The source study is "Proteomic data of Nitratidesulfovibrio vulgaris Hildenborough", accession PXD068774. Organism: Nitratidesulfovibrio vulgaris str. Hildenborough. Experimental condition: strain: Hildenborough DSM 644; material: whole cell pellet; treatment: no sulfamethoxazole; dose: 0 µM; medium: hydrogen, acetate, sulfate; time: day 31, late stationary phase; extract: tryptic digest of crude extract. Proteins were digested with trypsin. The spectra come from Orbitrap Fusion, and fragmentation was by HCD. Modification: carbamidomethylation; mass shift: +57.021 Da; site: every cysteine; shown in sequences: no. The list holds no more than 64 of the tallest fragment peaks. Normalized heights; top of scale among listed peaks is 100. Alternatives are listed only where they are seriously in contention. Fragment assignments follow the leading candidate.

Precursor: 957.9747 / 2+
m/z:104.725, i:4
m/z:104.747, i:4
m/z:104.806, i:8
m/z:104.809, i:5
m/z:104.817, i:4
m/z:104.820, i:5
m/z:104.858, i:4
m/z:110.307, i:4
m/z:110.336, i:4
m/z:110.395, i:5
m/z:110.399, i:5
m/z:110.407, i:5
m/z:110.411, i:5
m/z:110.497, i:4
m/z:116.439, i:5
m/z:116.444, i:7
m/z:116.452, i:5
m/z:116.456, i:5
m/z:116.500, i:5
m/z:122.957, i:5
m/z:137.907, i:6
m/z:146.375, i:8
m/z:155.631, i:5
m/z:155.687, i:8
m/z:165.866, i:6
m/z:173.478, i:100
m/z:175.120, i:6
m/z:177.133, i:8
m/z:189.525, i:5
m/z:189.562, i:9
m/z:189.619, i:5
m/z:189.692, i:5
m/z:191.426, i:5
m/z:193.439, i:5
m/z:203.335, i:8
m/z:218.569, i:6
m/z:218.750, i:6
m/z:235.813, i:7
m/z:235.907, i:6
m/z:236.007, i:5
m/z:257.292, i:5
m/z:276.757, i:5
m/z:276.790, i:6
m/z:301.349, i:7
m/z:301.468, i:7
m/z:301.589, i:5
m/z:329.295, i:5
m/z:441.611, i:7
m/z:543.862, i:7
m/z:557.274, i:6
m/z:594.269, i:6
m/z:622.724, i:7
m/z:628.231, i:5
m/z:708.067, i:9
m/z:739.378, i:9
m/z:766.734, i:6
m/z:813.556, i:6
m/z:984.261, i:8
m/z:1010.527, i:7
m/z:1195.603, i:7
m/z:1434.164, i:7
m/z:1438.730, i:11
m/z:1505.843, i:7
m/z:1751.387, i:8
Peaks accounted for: 175.120 (y1), 739.378 (y7), 1195.603 (y11), 1438.730 (y14)
Plausible peptides:
1) EFSLGSVDDLLSSVGYAR 60%
2) other 40%
Measured neutral mass: 1913.935 Da